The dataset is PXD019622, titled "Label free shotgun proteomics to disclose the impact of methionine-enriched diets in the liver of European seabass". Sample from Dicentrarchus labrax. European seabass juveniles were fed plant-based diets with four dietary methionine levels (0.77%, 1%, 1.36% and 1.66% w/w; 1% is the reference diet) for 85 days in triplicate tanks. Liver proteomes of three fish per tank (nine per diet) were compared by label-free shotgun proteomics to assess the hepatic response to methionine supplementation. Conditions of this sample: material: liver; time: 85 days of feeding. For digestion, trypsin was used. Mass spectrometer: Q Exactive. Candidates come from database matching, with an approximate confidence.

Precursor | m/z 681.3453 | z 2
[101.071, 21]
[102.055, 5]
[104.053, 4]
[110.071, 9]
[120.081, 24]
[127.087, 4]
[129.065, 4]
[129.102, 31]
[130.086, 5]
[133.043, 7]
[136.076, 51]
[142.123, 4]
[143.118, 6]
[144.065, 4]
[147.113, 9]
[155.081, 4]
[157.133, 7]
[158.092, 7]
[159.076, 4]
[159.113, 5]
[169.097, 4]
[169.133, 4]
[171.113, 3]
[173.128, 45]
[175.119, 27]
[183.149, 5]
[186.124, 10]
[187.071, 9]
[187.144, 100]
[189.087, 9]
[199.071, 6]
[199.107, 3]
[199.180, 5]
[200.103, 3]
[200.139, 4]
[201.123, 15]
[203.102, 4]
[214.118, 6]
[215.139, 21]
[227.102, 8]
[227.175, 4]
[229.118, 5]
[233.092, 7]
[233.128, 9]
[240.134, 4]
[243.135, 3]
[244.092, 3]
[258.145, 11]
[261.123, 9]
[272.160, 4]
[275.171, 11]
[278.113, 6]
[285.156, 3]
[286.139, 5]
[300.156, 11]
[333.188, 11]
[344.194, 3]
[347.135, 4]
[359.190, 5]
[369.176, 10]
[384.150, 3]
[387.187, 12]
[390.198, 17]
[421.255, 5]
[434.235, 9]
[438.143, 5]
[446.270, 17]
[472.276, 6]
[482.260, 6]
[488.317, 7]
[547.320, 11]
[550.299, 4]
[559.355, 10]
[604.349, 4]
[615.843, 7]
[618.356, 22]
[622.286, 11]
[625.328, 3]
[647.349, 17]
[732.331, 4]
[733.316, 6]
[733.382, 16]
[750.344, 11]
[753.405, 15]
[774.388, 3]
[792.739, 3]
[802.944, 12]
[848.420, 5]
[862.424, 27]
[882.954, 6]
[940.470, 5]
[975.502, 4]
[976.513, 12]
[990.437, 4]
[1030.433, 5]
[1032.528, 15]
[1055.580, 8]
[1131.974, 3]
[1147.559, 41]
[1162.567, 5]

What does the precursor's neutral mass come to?
Evaluating 2 × (m/z − 1.00728) gives 1360.676 Da.

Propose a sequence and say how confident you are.
TIDGLEDALTSAR (confidence 90%)

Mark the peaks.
{"imm. E": 102.055, "y1-NH3": 158.092, "y1": 175.119, "a2": 187.144, "b2": 215.139, "internal-IDG": 286.139, "internal-GLE": 300.156, "y3": 333.188, "a4": 359.190, "b4-H2O": 369.176, "b4": 387.187, "y4": 434.235, "b5-H2O": 482.260, "y5": 547.320, "y6": 618.356, "y7": 733.382, "y8": 862.424, "y9": 975.502, "y10": 1032.528, "y11": 1147.559}

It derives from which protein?
Tropomyosin alpha-3 chain (LOC127372349, A0A8P4G915), residues 217 to 229.

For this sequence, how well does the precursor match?
Theoretical m/z = 681.3490, thus error = -5.4 ppm.